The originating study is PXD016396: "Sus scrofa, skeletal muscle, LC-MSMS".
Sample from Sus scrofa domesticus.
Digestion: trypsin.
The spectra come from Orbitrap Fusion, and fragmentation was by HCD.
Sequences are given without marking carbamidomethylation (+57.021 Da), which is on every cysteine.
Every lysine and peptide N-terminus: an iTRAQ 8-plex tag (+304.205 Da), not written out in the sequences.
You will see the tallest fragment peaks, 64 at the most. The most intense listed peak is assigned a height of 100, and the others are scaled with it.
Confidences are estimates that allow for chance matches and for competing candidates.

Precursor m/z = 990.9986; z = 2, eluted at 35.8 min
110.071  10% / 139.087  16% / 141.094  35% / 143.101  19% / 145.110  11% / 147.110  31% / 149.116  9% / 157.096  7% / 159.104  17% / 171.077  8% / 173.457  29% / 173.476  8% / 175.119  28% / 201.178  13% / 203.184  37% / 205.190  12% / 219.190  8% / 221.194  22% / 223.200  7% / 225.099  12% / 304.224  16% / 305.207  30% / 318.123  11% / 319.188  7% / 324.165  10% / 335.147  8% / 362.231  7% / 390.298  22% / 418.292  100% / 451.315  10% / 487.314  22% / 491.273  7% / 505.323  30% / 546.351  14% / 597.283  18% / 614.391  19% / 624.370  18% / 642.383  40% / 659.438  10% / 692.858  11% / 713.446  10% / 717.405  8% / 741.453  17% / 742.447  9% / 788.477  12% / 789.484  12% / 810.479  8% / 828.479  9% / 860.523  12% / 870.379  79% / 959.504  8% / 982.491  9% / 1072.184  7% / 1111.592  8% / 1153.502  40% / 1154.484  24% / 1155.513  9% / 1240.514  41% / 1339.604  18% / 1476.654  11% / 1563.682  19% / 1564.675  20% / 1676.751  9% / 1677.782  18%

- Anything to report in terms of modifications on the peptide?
  No, none to report.

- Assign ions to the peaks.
  175.119 (y_1), 335.147 (y_2), 597.283 (y_4), 870.379 (y_7), 1153.502 (y_10), 1240.514 (y_11), 1339.604 (y_12), 1476.654 (y_13), 1563.682 (y_14), 418.292 (b_1), 505.323 (b_2), 642.383 (b_3), 741.453 (b_4), 828.479 (b_5), 1111.592 (b_8), 692.858 (b_11++), 318.123 (y_2-NH3), 487.314 (b_2-H2O), 624.370 (b_3-H2O), 810.479 (b_5-H2O), 390.298 (a_1), 614.391 (a_3), 982.491 (precursor-NH3++), 225.099 (int SH), 324.165 (int SHV), 110.071 (H immonium), 1564.675 (y_14 isotope)

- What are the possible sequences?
  LSHVSPADSGEYVCR (0.90)

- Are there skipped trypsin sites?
  Count: 0.

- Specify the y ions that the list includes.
  y1, y2, y4, y7, y10, y11, y12, y13 and y14.

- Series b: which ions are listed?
  b1, b2, b3, b4, b5, b8 and b11.

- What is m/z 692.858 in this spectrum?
  The identity of the m/z 692.858 peak is b_11++: the first 11 residues (LSHVSPADSGE), charge 2+.